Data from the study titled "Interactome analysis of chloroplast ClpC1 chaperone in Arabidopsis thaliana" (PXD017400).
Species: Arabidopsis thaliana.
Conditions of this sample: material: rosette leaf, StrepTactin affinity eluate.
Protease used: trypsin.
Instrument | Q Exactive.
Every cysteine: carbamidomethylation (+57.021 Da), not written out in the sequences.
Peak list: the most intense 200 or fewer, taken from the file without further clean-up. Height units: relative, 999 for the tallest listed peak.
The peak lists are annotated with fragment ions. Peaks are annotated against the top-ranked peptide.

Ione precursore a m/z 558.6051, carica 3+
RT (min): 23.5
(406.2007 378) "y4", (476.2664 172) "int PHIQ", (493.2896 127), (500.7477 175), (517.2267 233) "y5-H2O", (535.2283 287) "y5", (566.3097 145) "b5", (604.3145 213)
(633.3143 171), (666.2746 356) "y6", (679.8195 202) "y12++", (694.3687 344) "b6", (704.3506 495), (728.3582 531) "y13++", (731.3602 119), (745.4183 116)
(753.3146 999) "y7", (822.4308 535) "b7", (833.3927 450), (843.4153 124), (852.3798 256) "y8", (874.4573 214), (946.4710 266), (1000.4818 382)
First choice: FAPHIQQVSMESN(+0.98)GK 90%
Modified residues: deamidation on N13; Formula: C72H112N20O24S; Explained intensity: 61%; Bonds covered: 9 of 14